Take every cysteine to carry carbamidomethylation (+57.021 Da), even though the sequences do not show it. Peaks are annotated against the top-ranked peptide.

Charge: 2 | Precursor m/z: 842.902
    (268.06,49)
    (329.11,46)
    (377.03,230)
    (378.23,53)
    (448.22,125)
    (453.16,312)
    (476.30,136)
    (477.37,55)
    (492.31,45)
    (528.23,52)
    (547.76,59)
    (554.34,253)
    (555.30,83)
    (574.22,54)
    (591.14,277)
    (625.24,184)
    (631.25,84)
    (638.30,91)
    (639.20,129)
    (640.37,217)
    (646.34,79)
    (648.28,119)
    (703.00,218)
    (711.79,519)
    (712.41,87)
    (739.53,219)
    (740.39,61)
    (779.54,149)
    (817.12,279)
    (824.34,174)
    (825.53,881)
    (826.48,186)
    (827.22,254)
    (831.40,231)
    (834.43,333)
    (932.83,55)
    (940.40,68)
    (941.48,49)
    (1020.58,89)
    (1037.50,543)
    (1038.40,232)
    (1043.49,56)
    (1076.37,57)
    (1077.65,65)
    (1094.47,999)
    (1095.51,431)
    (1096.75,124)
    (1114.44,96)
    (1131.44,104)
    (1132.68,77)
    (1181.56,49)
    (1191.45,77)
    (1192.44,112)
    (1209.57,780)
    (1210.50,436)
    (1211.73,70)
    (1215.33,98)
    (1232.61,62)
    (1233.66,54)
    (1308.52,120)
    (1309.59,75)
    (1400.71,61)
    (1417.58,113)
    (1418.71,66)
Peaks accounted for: [(268.06, "y2"), (377.03, "b3"), (448.22, "a4"), (453.16, "y4"), (476.30, "b4"), (477.37, "b4 isotope"), (547.76, "y11++"), (554.34, "y5"), (555.30, "y5 isotope"), (574.22, "b5-NH3"), (591.14, "b5"), (625.24, "y6"), (631.25, "b6-NH3"), (648.28, "b6"), (703.00, "y14-H2O++"), (711.79, "y14++"), (739.53, "y7"), (740.39, "y7 isotope"), (940.40, "y9"), (941.48, "y9 isotope"), (1037.50, "y10"), (1038.40, "y10 isotope"), (1043.49, "b10-NH3"), (1076.37, "y11-H2O"), (1077.65, "y11-NH3"), (1094.47, "y11"), (1095.51, "y11 isotope"), (1114.44, "b11-NH3"), (1131.44, "b11"), (1191.45, "y12-H2O"), (1192.44, "y12-NH3"), (1209.57, "y12"), (1210.50, "y12 isotope"), (1232.61, "b12"), (1233.66, "b12 isotope"), (1308.52, "y13"), (1309.59, "y13 isotope"), (1400.71, "b14-NH3"), (1417.58, "b14"), (1418.71, "b14 isotope")]
Best candidate: VYNVDGPSNNATGQSR(+6)
Confidence: 99%
PTMs: a heavy SILAC label on R16
Species: Homo sapiens

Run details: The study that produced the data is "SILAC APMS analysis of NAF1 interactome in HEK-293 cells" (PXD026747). Organism(s): Homo sapiens. Conditions of this sample: strain: Flp-In T-REx 293; material: cells; time: 3 h induction. Protease for the digest: trypsin. The instrument in this experiment was LTQ Orbitrap Elite. Fragments were measured at unit resolution, so match them within 0.5 m/z.